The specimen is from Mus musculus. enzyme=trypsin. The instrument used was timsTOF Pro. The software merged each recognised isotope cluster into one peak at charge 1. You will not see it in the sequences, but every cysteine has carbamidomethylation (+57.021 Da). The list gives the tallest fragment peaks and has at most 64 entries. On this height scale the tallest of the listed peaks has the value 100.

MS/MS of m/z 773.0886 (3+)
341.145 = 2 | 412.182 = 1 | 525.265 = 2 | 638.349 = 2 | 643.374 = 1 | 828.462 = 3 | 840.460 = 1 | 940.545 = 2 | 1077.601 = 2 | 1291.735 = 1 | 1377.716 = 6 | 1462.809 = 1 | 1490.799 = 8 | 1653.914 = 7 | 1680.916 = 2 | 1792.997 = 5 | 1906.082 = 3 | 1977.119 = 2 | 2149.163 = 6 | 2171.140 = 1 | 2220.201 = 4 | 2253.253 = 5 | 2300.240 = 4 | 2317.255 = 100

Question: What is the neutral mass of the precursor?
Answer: 2316.244 Da [(m/z − 1.00728) × 3].

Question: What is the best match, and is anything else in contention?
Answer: PAGDALLQM[Oxidation]ITIHLPSPVTAQK [near certain]

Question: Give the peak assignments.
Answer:
341.145: b4
412.182: b5
525.265: b6
638.349: b7
643.374: y6
840.460: y15^2+
940.545: y9
1077.601: y10
1291.735: y12
1377.716: b13
1462.809: a14
1490.799: b14
1792.997: y16
1906.082: y17
1977.119: y18
2149.163: y20
2171.140: b21
2220.201: y21
2317.255: prec

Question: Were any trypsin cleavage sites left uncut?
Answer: None present.

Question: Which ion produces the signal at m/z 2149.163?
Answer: m/z: 2149.163 | Ion: y20 | Description: the last 20 residues (GDALLQMITIHLPSPVTAQK), charge 1+